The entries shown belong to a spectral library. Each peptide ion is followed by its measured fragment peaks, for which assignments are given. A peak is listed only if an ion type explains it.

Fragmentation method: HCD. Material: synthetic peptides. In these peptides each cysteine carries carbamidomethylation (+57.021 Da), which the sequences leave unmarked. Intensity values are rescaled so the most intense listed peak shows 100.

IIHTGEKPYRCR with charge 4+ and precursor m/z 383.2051
110.071;11 [immonium H]
175.119;2 [y1]
199.180;18 [a2]
223.155;3 [int. IH-CO]
227.175;3 [b2]
239.114;4 [int. HT]
251.150;13 [int. IH]
354.935;2 [y11++++]
364.235;1 [b3]
376.186;11 [y5++]
378.951;1 [precursor-NH3++++]
389.528;5 [y9+++]
425.177;1 [int. HTGE]
435.215;100 [y10+++]
440.233;11 [y6++]
472.910;48 [y11+++]
533.266;19 [y8++]
574.784;4 [y9-H2O++]
575.280;5 [y9-NH3++]
583.789;64 [y9++]
652.315;2 [y10++]
P(correct): 99%